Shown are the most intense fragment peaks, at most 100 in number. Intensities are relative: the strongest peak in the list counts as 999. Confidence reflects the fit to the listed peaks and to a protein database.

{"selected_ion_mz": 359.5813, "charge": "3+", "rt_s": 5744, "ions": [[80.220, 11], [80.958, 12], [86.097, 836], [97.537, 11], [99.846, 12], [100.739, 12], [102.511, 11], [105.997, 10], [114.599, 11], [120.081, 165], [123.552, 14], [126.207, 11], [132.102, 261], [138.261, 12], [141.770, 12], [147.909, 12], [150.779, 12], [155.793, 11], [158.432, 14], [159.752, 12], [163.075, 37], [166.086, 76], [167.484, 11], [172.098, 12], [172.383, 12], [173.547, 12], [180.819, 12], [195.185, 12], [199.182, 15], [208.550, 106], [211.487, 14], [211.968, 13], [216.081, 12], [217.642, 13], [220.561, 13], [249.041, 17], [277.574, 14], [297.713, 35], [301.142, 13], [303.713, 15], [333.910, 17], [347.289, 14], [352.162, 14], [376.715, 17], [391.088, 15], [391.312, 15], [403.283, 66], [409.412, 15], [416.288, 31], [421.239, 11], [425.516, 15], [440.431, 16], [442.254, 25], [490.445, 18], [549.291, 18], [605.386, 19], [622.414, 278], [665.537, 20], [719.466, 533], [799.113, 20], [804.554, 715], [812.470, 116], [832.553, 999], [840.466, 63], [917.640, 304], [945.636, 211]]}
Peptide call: RRVPLPLLL (likely)
Observed mass: 1075.722 Da
Peaks accounted for: 132.10 [y1] | 622.41 [b5] | 719.47 [b6] | 832.55 [b7] | 945.64 [b8] | 605.39 [b5-NH3] | 804.55 [a7] | 917.64 [a8] | 86.10 [immonium L/I]

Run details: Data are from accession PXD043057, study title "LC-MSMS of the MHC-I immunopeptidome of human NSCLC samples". Organism of origin: Homo sapiens. No protease was used to prepare these peptides. Mass spectrometer: orbitrap.